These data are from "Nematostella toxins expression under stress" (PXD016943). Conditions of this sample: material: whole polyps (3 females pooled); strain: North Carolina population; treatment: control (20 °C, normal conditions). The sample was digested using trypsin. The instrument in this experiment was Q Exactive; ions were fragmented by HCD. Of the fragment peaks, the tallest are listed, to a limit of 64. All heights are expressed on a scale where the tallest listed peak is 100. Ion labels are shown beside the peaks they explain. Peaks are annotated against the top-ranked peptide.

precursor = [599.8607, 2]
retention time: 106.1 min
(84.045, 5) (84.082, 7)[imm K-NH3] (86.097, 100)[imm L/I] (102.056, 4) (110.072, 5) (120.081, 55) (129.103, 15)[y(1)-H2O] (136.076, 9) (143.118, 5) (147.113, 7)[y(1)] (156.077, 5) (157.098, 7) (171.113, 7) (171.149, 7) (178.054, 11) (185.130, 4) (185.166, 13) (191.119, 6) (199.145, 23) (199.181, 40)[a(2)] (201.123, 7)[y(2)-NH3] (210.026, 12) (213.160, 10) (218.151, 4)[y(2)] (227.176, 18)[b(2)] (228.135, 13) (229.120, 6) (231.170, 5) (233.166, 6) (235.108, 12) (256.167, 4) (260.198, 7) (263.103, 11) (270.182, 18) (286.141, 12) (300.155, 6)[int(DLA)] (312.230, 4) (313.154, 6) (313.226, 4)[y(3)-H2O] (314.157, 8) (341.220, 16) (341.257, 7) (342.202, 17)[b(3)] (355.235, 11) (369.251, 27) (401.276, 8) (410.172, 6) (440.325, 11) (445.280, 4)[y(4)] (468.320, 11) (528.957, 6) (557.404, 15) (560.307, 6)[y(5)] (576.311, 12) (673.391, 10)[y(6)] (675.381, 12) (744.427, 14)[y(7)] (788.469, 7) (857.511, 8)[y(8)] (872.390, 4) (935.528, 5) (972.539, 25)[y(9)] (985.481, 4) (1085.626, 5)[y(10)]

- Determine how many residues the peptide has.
  A total of 11 residues.

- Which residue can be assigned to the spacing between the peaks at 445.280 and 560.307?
  Gap of 115.027 observed, consistent with residue mass 115.027 for aspartate (D).

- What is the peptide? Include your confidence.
  ILDLAIDNLAK
Certainty: very strong

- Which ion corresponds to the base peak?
  That peak, m/z 86.097, is imm L/I: the immonium ion of leucine or isoleucine.

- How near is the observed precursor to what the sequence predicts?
  Computed m/z 599.8557, giving +8.3 ppm error.

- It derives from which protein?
  WASH complex subunit 4 (NEMVEDRAFT_v1g182990, A7RX82), residues 856 to 866.